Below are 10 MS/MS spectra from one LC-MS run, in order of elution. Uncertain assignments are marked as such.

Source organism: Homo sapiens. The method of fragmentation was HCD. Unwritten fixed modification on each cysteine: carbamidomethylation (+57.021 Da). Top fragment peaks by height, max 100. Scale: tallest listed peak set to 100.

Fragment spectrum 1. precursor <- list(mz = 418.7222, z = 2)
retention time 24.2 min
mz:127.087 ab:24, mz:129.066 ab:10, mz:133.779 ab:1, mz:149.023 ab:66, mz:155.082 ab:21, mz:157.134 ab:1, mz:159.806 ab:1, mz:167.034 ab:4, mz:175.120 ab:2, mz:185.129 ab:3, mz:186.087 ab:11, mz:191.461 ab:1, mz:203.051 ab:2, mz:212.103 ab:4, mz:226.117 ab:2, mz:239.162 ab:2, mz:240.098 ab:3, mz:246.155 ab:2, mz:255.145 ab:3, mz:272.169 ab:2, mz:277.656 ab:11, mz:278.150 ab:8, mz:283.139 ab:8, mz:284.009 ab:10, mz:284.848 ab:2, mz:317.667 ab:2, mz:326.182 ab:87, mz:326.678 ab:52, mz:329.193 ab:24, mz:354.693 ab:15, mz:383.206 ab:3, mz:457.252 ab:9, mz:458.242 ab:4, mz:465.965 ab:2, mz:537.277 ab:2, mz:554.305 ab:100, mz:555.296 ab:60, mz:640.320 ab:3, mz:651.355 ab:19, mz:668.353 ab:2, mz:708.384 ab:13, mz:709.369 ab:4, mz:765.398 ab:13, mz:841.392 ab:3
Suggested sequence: AGGPPQGPR
Assignment confidence: 99%
Monoisotopic mass: 835.4300 Da
Fragment ions:
* 127.087 = GP-CO internal
* 129.066 = b2
* 155.082 = GP internal
* 175.120 = y1
* 186.087 = b3
* 212.103 = GGP internal
* 226.117 = PQ internal
* 255.145 = y2-NH3
* 272.169 = y2
* 277.656 = y5++
* 283.139 = b4
* 317.667 = y6-NH3++
* 326.182 = y6++
* 329.193 = y3
* 354.693 = y7++
* 383.206 = y8++
* 457.252 = y4
* 537.277 = y5-NH3
* 554.305 = y5
* 651.355 = y6
* 708.384 = y7
* 765.398 = y8

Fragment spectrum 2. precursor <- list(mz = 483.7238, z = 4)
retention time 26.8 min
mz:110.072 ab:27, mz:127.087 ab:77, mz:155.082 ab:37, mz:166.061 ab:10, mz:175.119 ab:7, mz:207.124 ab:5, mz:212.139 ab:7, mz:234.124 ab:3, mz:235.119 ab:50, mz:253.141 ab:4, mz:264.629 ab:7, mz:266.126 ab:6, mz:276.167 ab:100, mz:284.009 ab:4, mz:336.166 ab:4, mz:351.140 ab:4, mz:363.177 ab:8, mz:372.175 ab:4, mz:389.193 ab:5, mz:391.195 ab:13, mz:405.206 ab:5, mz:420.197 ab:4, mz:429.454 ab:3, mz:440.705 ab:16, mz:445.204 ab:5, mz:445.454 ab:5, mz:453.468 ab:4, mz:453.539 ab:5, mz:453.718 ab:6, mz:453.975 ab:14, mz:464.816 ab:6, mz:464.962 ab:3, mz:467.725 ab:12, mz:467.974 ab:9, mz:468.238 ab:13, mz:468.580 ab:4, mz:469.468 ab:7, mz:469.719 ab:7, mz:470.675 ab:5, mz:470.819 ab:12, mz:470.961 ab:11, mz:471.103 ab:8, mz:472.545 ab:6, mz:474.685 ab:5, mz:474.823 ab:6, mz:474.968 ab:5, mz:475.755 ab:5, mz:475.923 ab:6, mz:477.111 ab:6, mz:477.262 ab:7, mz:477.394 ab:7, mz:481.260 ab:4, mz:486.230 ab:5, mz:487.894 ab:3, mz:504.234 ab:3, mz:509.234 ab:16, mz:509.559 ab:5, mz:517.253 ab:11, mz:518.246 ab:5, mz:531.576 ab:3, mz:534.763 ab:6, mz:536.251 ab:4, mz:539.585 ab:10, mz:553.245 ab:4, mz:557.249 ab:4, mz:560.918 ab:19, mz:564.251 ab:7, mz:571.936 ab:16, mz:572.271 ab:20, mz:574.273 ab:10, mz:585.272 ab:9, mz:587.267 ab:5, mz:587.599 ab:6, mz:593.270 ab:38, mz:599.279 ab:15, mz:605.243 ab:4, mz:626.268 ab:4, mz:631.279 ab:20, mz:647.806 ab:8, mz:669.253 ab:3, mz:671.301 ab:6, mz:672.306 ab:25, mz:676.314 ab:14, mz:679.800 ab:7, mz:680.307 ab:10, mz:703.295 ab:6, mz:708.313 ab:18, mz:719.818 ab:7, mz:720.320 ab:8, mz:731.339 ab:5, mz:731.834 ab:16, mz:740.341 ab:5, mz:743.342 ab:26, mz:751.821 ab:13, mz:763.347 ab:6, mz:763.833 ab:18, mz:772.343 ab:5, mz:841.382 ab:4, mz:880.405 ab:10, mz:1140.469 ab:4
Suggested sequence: GPPHQGPPM(ox)HHASGHDTR
Assignment confidence: 99%
Monoisotopic mass: 1930.8605 Da
Fragment ions:
* 110.072 = Imm-H
* 127.087 = a2
* 155.082 = b2
* 175.119 = y1
* 207.124 = PH-CO internal
* 234.124 = b3-H2O
* 235.119 = PH internal
* 264.629 = y4++
* 266.126 = HQ internal
* 276.167 = y2
* 336.166 = b7++
* 363.177 = PHQ internal
* 372.175 = y7++
* 389.193 = b4
* 391.195 = y3
* 420.197 = PHQG internal
* 440.705 = y8++
* 445.204 = y16++++
* 445.454 = y16++++ isotope
* 453.539 = y12+++
* 467.725 = p-CH4SO++++
* 467.974 = p-CH4SO++++ isotope
* 469.468 = y17++++
* 469.719 = y17++++ isotope
* 472.545 = y13+++
* 509.234 = y9++
* 517.253 = b5
* 557.249 = b6-NH3
* 560.918 = y15+++
* 574.273 = b6
* 585.272 = y5
* 593.270 = y16+++
* 599.279 = y11-CH4SO++
* 631.279 = y11++
* 647.806 = y12-CH4SO++
* 672.306 = y6
* 676.314 = y13-CH4SO++
* 679.800 = y12++
* 680.307 = y12++ isotope
* 708.313 = y13++
* 740.341 = y14-CH4SO++
* 743.342 = y7
* 763.833 = y14-NH3++
* 772.343 = y14++
* 880.405 = y8

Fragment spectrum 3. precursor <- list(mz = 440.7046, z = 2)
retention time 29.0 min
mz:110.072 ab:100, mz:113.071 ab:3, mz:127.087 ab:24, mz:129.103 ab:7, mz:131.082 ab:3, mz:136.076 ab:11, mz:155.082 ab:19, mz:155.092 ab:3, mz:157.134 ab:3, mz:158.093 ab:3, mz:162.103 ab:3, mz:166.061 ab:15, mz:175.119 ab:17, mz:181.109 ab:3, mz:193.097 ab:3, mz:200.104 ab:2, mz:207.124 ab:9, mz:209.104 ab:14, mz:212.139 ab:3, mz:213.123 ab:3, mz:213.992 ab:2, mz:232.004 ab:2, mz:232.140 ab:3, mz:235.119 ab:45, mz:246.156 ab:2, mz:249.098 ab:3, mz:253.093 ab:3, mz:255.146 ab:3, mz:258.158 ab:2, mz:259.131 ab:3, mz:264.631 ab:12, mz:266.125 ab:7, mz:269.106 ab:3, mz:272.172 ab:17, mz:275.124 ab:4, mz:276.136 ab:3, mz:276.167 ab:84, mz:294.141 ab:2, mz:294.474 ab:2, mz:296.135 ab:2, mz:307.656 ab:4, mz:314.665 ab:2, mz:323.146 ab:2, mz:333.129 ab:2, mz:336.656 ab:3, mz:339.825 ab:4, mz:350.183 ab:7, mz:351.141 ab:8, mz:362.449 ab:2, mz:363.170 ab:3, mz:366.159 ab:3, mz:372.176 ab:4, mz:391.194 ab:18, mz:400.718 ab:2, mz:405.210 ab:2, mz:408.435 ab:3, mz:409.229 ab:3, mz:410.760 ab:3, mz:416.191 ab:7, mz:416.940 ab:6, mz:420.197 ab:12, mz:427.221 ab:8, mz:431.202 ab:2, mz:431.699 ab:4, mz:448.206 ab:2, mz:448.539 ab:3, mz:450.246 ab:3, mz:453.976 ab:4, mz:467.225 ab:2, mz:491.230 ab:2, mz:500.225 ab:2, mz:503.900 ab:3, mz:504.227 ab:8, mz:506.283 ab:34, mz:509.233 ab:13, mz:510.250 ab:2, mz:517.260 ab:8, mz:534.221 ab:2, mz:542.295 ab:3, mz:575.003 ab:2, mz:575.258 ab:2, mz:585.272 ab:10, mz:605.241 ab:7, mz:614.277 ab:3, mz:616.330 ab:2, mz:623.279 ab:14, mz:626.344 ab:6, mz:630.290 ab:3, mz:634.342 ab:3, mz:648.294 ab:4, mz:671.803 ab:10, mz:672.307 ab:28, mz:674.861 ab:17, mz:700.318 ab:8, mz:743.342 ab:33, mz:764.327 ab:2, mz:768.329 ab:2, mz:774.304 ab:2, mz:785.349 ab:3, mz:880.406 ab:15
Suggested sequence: HASGHDTR
Assignment confidence: 99%
Monoisotopic mass: 879.3947 Da
Fragment ions:
* 110.072 = Imm-H
* 158.093 = y1-NH3
* 175.119 = y1
* 181.109 = a2
* 209.104 = b2
* 253.093 = HD internal
* 258.158 = y2-H2O
* 264.631 = y4++
* 276.167 = y2
* 296.135 = b3
* 336.656 = y6++
* 363.170 = y7-H2O++
* 372.176 = y7++
* 391.194 = y3
* 431.699 = p-H2O++
* 585.272 = y5
* 605.241 = b6
* 672.307 = y6
* 743.342 = y7
* 880.406 = p

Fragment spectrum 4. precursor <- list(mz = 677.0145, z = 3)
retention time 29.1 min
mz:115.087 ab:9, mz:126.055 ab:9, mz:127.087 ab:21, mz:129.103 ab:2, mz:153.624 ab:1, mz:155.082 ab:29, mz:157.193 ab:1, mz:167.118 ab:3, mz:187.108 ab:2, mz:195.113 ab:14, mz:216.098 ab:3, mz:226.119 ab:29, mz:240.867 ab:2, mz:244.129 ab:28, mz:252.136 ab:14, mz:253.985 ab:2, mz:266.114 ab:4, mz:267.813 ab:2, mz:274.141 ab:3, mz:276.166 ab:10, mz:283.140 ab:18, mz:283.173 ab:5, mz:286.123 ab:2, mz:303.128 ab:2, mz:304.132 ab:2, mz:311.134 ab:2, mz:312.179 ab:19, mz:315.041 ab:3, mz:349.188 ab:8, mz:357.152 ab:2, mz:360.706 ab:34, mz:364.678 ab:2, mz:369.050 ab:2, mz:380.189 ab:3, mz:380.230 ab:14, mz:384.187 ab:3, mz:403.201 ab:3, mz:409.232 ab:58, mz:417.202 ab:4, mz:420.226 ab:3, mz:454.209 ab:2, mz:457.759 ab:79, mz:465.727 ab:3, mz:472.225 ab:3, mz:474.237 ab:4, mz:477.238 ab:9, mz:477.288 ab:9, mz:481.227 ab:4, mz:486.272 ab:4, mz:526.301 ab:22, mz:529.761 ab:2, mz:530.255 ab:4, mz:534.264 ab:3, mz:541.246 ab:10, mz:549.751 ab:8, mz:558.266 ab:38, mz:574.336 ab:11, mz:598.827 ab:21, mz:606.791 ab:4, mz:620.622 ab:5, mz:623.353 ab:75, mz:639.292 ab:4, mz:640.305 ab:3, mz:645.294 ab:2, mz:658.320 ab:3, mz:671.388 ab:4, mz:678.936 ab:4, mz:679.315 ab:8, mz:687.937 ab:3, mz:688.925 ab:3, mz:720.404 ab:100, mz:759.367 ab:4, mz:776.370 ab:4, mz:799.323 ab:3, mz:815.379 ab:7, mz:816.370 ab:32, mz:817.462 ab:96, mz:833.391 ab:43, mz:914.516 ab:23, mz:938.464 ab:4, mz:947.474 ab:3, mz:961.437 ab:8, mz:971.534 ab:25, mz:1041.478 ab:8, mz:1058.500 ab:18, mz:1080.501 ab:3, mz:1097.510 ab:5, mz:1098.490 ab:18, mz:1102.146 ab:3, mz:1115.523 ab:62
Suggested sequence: PQGPPPQGGNQPQGPPPPPGK
Assignment confidence: 60%
Alternative assignments: another sequence or form (confidence 40%)
Fragment ions:
* 129.103 = y1-H2O
* 187.108 = y2-NH3
* 226.119 = b2
* 266.114 = b3-NH3
* 283.140 = b3
* 380.189 = b4
* 380.230 = y4-H2O
* 477.238 = b5
* 486.272 = y10++
* 759.367 = b8
* 971.534 = y10
* 1041.478 = b11-NH3
* 1058.500 = b11

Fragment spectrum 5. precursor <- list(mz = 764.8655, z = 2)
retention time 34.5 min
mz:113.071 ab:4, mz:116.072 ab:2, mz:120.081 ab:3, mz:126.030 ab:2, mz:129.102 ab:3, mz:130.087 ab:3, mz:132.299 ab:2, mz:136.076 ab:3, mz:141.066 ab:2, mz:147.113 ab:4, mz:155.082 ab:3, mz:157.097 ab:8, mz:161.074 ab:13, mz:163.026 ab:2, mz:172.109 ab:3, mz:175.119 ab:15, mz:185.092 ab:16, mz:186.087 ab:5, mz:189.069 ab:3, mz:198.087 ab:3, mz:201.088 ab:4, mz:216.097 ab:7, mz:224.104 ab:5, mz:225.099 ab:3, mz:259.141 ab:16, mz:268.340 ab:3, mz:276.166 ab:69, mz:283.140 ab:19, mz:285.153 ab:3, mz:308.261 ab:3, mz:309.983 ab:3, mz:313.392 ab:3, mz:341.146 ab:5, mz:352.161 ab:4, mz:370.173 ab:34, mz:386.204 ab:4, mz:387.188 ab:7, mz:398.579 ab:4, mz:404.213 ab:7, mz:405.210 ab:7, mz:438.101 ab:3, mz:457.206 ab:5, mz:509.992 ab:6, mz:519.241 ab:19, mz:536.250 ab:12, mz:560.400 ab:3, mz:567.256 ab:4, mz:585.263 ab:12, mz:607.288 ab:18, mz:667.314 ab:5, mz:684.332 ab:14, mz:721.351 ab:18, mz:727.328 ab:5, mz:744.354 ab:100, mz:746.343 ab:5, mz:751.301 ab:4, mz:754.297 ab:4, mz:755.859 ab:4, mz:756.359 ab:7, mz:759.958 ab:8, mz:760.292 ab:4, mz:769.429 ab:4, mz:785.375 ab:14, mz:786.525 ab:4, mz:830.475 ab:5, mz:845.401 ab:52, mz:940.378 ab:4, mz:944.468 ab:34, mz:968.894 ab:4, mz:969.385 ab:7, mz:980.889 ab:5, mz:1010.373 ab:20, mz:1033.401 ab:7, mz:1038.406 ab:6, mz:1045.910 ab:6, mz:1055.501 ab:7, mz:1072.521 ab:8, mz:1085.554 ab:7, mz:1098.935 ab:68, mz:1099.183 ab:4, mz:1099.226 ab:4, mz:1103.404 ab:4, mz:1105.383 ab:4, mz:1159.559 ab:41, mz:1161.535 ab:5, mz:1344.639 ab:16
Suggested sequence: SPGQSQVTPQDQEK
Assignment confidence: 99%
Monoisotopic mass: 1527.7165 Da
Fragment ions:
* 129.102 = y1-H2O
* 130.087 = y1-NH3
* 147.113 = y1
* 155.082 = PG internal
* 157.097 = a2
* 185.092 = b2
* 186.087 = GQ internal
* 198.087 = QS-H2O internal
* 216.097 = QS internal
* 224.104 = b3-H2O
* 283.140 = PGQ internal
* 341.146 = PQD internal
* 352.161 = b4-H2O
* 370.173 = b4
* 386.204 = y3-H2O
* 387.188 = y3-NH3
* 404.213 = y3
* 457.206 = b5
* 519.241 = y4
* 567.256 = b6-H2O
* 585.263 = b6
* 684.332 = b7
* 721.351 = y13++
* 727.328 = y6-NH3
* 744.354 = y6
* 755.859 = p-H2O++
* 756.359 = p-NH3++
* 785.375 = b8
* 845.401 = y7
* 944.468 = y8
* 1055.501 = y9-NH3
* 1072.521 = y9
* 1159.559 = y10
* 1344.639 = y12

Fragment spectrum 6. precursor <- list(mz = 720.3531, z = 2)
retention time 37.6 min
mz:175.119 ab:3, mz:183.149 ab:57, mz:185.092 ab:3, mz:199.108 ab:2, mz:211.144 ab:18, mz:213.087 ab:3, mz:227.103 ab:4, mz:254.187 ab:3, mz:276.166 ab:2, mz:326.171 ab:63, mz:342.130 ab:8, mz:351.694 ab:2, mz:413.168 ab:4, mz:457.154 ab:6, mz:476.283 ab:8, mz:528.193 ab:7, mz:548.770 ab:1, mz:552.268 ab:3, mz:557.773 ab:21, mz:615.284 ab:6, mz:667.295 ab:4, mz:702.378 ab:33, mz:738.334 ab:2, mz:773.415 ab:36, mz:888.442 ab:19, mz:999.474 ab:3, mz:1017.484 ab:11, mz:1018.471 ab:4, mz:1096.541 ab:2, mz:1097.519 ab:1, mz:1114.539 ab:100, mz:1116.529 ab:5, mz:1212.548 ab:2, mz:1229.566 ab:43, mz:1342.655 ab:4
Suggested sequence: PIDPEDAPESITR
Assignment confidence: 99%
Monoisotopic mass: 1438.6940 Da
Fragment ions:
* 175.119 = y1
* 183.149 = a2
* 185.092 = DP-CO internal
* 199.108 = PE-CO internal
* 211.144 = b2
* 213.087 = DP internal
* 227.103 = PE internal
* 276.166 = y2
* 326.171 = b3
* 342.130 = DPE internal
* 351.694 = y6++
* 413.168 = PEDA internal
* 457.154 = DPED internal
* 476.283 = y4
* 548.770 = y10-H2O++
* 552.268 = b5
* 557.773 = y10++
* 615.284 = y11++
* 667.295 = b6
* 702.378 = y6
* 738.334 = b7
* 773.415 = y7
* 888.442 = y8
* 999.474 = y9-H2O
* 1017.484 = y9
* 1097.519 = y10-NH3
* 1114.539 = y10
* 1212.548 = y11-NH3
* 1229.566 = y11
* 1342.655 = y12

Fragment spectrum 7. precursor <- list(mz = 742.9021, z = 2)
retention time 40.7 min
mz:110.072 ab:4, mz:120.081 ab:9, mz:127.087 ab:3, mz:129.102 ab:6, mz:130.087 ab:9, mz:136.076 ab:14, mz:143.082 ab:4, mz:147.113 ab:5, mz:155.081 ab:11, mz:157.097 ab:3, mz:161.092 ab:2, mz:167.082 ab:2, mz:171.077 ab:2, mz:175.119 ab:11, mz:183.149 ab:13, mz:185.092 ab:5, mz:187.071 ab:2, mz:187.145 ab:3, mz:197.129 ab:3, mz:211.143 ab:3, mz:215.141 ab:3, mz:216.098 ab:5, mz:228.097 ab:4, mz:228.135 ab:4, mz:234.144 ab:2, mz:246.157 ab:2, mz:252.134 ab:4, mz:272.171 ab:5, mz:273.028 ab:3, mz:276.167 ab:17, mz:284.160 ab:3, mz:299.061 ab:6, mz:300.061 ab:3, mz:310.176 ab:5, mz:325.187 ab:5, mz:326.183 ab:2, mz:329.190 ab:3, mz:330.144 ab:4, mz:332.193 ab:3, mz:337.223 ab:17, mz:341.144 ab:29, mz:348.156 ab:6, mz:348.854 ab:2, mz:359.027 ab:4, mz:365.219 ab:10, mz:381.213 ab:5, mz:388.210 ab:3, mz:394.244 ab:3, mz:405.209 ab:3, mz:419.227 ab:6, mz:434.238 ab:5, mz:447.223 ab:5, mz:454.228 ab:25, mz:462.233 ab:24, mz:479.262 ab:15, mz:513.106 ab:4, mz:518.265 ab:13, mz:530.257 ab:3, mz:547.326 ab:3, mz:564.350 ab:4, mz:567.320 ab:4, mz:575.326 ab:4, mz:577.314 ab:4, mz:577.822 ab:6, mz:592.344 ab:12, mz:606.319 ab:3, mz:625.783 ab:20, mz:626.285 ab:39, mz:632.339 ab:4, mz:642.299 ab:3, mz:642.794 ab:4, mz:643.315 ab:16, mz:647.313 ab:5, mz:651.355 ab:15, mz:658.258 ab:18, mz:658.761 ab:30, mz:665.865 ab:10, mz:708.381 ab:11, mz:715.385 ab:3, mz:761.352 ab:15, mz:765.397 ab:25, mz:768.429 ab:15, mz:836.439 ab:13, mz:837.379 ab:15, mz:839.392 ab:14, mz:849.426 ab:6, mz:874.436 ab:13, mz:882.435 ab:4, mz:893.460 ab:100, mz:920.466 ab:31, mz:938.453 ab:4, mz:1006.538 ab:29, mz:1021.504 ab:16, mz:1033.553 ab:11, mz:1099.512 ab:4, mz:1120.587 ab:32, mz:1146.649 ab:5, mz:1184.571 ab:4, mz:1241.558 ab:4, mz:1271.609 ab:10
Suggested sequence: PGPINIGAGGPPQGPR
Assignment confidence: 99%
Monoisotopic mass: 1483.7896 Da
Fragment ions:
* 127.087 = a2
* 155.081 = b2
* 175.119 = y1
* 252.134 = b3
* 272.171 = y2
* 325.187 = PIN internal
* 329.190 = y3
* 337.223 = a4
* 365.219 = b4
* 462.233 = b5-NH3
* 479.262 = b5
* 564.350 = a6
* 575.326 = b6-NH3
* 592.344 = b6
* 632.339 = b7-NH3
* 651.355 = y6
* 665.865 = y14++
* 708.381 = y7
* 765.397 = y8
* 836.439 = y9
* 893.460 = y10
* 1006.538 = y11
* 1120.587 = y12

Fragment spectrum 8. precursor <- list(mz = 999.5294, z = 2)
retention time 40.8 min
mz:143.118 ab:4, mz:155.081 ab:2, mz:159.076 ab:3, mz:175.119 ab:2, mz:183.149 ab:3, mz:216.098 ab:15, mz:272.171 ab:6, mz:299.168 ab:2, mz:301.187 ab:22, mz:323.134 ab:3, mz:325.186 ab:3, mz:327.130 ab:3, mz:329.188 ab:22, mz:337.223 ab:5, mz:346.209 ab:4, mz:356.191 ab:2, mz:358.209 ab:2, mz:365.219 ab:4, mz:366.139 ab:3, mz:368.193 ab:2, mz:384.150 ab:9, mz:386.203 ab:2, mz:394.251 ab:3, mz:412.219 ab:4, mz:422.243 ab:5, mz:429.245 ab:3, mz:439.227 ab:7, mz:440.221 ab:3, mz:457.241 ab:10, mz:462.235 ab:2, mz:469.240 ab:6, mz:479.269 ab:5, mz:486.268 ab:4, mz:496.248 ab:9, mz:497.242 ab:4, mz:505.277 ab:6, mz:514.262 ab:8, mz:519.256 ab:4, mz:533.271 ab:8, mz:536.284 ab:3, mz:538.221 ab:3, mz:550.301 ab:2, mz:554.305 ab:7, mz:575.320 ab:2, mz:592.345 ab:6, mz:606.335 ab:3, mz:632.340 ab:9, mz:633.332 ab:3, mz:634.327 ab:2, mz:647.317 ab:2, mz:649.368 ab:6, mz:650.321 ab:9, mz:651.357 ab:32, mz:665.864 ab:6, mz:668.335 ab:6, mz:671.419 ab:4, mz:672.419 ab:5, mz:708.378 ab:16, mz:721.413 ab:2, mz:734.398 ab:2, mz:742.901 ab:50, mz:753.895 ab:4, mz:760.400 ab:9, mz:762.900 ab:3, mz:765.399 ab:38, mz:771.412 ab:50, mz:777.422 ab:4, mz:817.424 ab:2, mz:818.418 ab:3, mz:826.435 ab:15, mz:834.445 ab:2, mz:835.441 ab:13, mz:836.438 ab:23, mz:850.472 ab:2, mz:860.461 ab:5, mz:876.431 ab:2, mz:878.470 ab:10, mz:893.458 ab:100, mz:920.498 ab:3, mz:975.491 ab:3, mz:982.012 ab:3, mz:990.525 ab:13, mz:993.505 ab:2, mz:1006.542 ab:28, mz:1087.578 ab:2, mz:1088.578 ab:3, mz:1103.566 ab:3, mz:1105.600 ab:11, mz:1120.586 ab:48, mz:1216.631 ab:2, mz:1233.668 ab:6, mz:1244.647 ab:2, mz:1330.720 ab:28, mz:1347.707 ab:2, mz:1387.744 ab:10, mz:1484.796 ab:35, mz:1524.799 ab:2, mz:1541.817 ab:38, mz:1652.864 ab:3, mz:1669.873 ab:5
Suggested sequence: TGGIQGPGPINIGAGGPPQGPR
Assignment confidence: 99%
Monoisotopic mass: 1997.0443 Da
Fragment ions:
* 155.081 = GP internal
* 159.076 = b2
* 175.119 = y1
* 216.098 = b3
* 272.171 = y2
* 325.186 = PIN internal
* 356.191 = GGIQ internal
* 365.219 = PGPI internal
* 429.245 = a5
* 439.227 = b5-H2O
* 457.241 = b5
* 486.268 = a6
* 496.248 = b6-H2O
* 514.262 = b6
* 554.305 = y5
* 592.345 = PGPINI internal
* 634.327 = y6-NH3
* 650.321 = b8-H2O
* 651.357 = y6
* 665.864 = y14++
* 668.335 = b8
* 708.378 = y7
* 742.901 = y16++
* 762.900 = y17-NH3++
* 771.412 = y17++
* 835.441 = y18++
* 836.438 = y9
* 850.472 = a10
* 860.461 = b10-H2O
* 876.431 = y10-NH3
* 878.470 = b10
* 893.458 = y10
* 920.498 = y20++
* 975.491 = b11-NH3
* 990.525 = p-H2O++
* 1006.542 = y11
* 1088.578 = b12-NH3
* 1103.566 = y12-NH3
* 1105.600 = b12
* 1120.586 = y12
* 1216.631 = b14-NH3
* 1233.668 = b14
* 1330.720 = y14
* 1347.707 = b16
* 1387.744 = y15
* 1484.796 = y16
* 1541.817 = b18
* 1669.873 = b19

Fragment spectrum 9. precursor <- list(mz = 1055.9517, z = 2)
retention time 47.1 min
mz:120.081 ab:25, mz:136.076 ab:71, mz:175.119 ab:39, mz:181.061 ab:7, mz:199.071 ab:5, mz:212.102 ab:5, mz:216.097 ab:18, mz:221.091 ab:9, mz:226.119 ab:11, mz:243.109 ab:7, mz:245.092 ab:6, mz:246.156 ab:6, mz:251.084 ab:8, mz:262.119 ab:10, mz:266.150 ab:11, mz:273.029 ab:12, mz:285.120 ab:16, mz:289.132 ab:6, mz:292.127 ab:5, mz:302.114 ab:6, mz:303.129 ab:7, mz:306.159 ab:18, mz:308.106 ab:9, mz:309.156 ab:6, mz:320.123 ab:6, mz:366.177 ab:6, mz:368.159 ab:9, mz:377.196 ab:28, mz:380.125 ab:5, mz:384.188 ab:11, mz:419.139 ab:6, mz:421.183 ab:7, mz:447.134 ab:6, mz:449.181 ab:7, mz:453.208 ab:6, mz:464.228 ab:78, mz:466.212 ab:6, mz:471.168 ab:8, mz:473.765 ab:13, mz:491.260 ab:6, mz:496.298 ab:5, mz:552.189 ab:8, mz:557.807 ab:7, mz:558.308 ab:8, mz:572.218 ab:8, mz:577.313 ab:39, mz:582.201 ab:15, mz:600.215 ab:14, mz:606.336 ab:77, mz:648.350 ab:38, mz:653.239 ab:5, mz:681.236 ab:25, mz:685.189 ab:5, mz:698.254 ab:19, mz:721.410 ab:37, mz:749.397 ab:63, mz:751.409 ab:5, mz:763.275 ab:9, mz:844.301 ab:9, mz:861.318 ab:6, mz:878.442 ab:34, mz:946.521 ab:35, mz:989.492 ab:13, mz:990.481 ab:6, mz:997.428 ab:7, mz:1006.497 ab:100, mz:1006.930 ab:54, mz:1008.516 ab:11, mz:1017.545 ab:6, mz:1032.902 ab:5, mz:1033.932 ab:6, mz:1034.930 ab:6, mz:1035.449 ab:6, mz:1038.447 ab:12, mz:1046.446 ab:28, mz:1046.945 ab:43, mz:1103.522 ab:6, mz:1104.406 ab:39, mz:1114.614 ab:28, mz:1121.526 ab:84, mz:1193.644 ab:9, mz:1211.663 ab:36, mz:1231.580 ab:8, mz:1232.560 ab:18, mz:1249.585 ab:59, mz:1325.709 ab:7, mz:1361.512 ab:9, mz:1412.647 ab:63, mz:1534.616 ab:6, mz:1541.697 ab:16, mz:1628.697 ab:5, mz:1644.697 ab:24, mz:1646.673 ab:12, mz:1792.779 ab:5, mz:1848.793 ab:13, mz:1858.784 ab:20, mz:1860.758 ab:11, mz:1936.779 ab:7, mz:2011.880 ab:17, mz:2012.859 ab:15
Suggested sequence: (ac)-YGFCEYQDQETALSAMR
Assignment confidence: 99%
Monoisotopic mass: 2109.8772 Da
Fragment ions:
* 120.081 = Imm-F
* 136.076 = Imm-Y
* 175.119 = y1
* 245.092 = b2-H2O
* 289.132 = y2-NH3
* 292.127 = YQ internal
* 306.159 = y2
* 308.106 = FC internal
* 377.196 = y3
* 464.228 = y4
* 552.189 = b4-H2O
* 577.313 = y5
* 600.215 = FCEY internal
* 648.350 = y6
* 681.236 = b5-H2O
* 749.397 = y7
* 844.301 = b6-H2O
* 878.442 = y8
* 1006.497 = y9
* 1046.945 = p-H2O++
* 1103.522 = y10-H2O
* 1121.526 = y10
* 1231.580 = y11-H2O
* 1232.560 = y11-NH3
* 1249.585 = y11
* 1412.647 = y12
* 1541.697 = y13
* 1848.793 = y15
* 1936.779 = b16

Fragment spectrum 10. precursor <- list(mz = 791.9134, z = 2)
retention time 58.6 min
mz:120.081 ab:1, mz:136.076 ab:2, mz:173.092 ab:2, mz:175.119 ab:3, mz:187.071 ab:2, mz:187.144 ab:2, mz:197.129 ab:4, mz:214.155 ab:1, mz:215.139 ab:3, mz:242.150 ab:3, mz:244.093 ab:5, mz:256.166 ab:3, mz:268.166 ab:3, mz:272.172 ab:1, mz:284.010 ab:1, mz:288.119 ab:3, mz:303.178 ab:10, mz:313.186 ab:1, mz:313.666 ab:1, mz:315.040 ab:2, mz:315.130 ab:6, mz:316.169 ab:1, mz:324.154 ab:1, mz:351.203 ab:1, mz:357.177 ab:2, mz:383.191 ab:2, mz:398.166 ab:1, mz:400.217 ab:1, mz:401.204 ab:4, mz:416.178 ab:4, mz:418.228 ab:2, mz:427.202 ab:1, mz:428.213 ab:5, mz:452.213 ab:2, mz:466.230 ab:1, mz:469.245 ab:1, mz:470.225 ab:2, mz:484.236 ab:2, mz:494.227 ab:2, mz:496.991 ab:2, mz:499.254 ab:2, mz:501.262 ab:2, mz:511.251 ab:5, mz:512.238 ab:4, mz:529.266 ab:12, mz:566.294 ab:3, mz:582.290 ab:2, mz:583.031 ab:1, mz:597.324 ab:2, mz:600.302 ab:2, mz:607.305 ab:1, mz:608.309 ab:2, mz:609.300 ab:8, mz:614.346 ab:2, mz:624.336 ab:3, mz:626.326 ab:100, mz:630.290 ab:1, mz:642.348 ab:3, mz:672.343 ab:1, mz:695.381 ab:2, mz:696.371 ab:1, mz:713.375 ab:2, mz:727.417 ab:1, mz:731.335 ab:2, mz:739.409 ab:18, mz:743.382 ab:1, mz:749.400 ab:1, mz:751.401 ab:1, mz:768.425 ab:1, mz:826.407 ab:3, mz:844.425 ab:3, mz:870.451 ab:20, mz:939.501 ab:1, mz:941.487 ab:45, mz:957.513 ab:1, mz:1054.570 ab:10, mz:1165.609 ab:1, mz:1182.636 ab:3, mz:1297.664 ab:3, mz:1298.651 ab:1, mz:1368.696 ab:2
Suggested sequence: LTADQIAMLPPEQR
Assignment confidence: 99%
Monoisotopic mass: 1581.8185 Da
Fragment ions:
* 173.092 = TA internal
* 175.119 = y1
* 187.071 = AD internal
* 187.144 = a2
* 197.129 = b2-H2O
* 214.155 = QI-CO internal
* 215.139 = b2
* 242.150 = QI internal
* 244.093 = DQ internal
* 268.166 = b3-H2O
* 288.119 = TAD internal
* 303.178 = y2
* 313.186 = QIA internal
* 315.130 = ADQ internal
* 316.169 = IAM internal
* 324.154 = PPE internal
* 357.177 = DQI internal
* 383.191 = b4-H2O
* 401.204 = b4
* 416.178 = TADQ internal
* 428.213 = ADQI internal
* 452.213 = PPEQ internal
* 511.251 = b5-H2O
* 512.238 = b5-NH3
* 529.266 = b5
* 609.300 = y5-NH3
* 624.336 = b6-H2O
* 626.326 = y5
* 642.348 = b6
* 739.409 = y6
* 826.407 = b8-H2O
* 844.425 = b8
* 870.451 = y7
* 939.501 = b9-H2O
* 941.487 = y8
* 957.513 = b9
* 1054.570 = b10
* 1165.609 = y10-NH3
* 1182.636 = y10
* 1297.664 = y11
* 1368.696 = y12